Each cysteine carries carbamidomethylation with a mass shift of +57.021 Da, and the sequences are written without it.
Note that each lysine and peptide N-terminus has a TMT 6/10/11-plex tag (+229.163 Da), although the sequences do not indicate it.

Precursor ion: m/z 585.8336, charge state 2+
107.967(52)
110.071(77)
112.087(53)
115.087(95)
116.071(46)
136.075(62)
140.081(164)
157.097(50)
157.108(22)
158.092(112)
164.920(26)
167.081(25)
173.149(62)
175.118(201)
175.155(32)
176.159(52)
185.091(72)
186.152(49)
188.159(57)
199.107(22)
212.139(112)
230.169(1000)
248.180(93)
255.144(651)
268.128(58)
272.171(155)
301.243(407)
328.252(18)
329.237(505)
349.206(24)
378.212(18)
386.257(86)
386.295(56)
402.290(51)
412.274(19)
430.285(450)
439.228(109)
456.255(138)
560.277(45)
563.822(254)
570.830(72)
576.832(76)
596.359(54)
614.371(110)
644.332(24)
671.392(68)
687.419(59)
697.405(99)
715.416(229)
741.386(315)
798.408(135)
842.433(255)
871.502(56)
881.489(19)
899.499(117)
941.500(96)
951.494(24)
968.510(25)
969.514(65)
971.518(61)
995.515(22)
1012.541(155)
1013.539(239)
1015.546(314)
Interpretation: VTPSTPSPR (confident)
Modified residues: only the fixed ones
Formula: C48[13C]4H88N13[15N]O16
Calculated mass: 1169.6607 Da
Precursor error: -6.9 ppm
Share of listed intensity explained: 66%
Cleavages seen: 7 of 8
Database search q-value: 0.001
Measured neutral mass: 1169.653 Da
Marked peaks: 112.09 is R-17 immonium | 157.10 is int(PS-28) | 157.11 is y1-18 | 158.09 is y1-17 | 167.08 is int(PS-18) | 175.12 is y1 | 185.09 is int(PS) | 199.11 is int(TP) | 230.17 is cleaved tag | 255.14 is y2-17 | 272.17 is y2 | 301.24 is a1 | 329.24 is b1 | 402.29 is a2 | 412.27 is b2-18 | 430.29 is b2 | 439.23 is y4-17 | 456.26 is y4 | 576.83 is parent-18(2+) | 596.36 is b4-18 | 614.37 is b4 | 644.33 is y6 | 687.42 is a5 | 697.41 is b5-18 | 715.42 is b5 | 741.39 is y7 | 842.43 is y8 | 871.50 is a7 | 881.49 is b7-18 | 899.50 is b7

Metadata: The sample was taken from Mus musculus. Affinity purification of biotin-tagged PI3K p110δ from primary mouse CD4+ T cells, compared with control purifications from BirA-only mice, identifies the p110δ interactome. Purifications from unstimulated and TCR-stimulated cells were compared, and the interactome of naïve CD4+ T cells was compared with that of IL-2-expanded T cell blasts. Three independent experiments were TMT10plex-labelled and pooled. Conditions of this sample: material: CD4+ T cell blasts; extract: streptavidin affinity purification; mixed: p110δ-AviTag vs control pull-down, unstimulated vs TCR-stimulated. Digest: trypsin. Spectra were acquired by HCD fragmentation; the instrument was Q Exactive Plus.